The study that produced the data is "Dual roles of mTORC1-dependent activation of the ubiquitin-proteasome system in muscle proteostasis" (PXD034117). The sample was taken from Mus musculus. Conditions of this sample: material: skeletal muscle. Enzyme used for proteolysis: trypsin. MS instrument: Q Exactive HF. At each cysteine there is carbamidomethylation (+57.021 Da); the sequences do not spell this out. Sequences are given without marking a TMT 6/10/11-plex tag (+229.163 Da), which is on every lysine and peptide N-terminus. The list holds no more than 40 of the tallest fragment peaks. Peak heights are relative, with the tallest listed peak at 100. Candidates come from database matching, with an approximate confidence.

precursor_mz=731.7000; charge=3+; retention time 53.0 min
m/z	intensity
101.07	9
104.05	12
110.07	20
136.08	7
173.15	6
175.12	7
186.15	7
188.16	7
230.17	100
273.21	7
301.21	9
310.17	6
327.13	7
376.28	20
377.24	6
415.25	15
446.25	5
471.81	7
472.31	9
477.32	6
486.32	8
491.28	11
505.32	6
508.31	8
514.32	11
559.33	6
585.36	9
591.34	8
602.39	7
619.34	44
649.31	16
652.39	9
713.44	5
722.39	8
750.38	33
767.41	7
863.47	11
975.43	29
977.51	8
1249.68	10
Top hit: FNQMLNQIPNDYHSSR
How sure: 99%
Formula: C92[13C]4H146N27[15N]O29S
Calculated mass: 2192.0636 Da
Precursor error: +6.6 ppm
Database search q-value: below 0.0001
Organism: Mus musculus
Measured neutral mass: 2192.078 Da
Fragment ions: Q immonium = 101.07, M immonium = 104.05, H immonium = 110.07, Y immonium = 136.08, y1 = 175.12, whole tag = 230.17, int. PND = 327.13, b1 = 377.24, b2 = 491.28, a3 = 591.34, b3 = 619.34, y5 = 649.31, a4 = 722.39, b4 = 750.38, b5 = 863.47, y8 = 975.43, b6 = 977.51
Likely also present: ANVAKPGLVDDFEK (3+, m/z 730.77): y1 = 376.28, b2 = 415.25, y2 = 505.32, b3 = 514.32, b4 = 585.36, y3 = 652.39, y4 = 767.41